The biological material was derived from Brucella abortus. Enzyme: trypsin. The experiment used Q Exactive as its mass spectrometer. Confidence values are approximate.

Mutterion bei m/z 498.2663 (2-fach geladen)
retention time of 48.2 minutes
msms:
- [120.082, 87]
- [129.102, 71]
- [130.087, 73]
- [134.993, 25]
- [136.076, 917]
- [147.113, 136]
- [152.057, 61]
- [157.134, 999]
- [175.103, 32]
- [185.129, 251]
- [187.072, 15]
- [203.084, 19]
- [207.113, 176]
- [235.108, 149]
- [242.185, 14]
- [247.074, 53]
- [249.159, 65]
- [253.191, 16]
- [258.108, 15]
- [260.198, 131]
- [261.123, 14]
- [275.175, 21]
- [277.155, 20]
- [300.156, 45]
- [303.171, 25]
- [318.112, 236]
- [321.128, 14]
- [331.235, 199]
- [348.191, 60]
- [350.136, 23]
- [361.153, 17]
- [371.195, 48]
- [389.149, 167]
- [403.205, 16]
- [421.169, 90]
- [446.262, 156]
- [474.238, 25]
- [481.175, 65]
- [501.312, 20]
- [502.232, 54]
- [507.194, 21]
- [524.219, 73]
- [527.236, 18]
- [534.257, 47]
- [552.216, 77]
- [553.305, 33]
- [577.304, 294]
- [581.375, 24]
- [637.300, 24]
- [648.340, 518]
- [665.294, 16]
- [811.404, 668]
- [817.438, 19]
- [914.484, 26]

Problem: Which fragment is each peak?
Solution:
ion	m/z
y1 +K	147.113
y2 +L	260.198
y3 +A	331.235
y4 +D	446.262
y5 +M	577.304
y6 +A	648.340
y7 +Y	811.404
b2 +AL	185.129
b3 +Y	348.191
b6 +AMD	665.294
y1-H2O	129.102
y1-NH3	130.087
y2-H2O	242.185
a2	157.134
a6	637.300
internal-DA	187.072
internal-AM	203.084
internal-YA-CO	207.113
internal-YA	235.108
internal-MD	247.074
internal-LY-CO	249.159
internal-LY	277.155
internal-DAL	300.156
internal-AMD	318.112
internal-AMDA	389.149
internal-YAMD	481.175
Imm-Y	136.076

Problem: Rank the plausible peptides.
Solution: ALYAMDALK
Confidence: 0.99

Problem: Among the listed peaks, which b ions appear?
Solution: b2, b3 and b6.